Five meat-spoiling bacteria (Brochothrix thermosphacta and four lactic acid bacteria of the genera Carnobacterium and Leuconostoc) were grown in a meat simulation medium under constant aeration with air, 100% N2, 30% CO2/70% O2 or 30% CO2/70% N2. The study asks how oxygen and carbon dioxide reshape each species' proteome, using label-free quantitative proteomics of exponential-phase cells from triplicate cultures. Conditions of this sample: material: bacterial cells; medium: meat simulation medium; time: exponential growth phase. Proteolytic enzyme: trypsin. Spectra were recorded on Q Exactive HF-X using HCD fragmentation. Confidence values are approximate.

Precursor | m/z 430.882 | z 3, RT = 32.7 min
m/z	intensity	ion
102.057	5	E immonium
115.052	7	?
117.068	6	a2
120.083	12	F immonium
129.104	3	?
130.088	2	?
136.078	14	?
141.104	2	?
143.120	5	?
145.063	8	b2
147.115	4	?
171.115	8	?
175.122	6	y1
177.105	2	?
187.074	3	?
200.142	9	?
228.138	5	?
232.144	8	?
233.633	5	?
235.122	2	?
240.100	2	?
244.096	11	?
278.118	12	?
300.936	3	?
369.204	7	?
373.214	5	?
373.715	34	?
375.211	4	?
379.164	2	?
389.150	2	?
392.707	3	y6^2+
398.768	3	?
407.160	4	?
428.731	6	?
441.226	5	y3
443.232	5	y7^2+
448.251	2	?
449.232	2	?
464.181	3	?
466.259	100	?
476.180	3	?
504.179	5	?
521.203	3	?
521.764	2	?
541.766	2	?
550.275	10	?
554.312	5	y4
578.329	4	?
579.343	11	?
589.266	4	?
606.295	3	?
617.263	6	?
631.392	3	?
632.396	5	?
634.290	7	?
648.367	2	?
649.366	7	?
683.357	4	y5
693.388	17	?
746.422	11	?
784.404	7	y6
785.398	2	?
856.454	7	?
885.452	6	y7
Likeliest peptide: SGGGFTTEIHER [0.90]
Chemical formula: C54H83N17O20
Bond coverage: 7 of 11
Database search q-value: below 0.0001
Observed mass: 1289.624 Da
Stretches of unproven order: S1-G2, G3-F5, H10-E11